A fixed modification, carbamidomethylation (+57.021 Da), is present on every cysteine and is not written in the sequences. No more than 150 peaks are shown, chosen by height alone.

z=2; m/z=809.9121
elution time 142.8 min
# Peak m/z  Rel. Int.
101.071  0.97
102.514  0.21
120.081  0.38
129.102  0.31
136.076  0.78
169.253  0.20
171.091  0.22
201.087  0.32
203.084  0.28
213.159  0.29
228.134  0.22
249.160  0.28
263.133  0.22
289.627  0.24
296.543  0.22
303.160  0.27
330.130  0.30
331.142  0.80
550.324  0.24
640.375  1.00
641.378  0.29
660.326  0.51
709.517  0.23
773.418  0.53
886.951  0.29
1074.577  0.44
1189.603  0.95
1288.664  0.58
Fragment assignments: Imm-Q at 101.071 | b2 at 203.084 | b3 at 331.142 | y6 at 660.326 | y7 at 773.418 | y10 at 1074.577 | y11 at 1189.603 | y12 at 1288.664
Possible sequences:
1) AMQVDTTVLGLDAER: highly likely
Formula: C67H115N19O25S
Calculated mass: 1617.8032 Da
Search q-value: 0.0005

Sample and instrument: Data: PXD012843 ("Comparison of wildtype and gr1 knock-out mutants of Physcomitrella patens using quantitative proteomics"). The analysed material came from Physcomitrium patens. Conditions of this sample: material: protonema; treatment: high light; time: 1 h; mixed genotypes: wild type background (plastid roGFP2 sensor line) and gr1 knockout. Enzymatic digestion was performed using trypsin. Instrument = Q Exactive; fragmentation = HCD.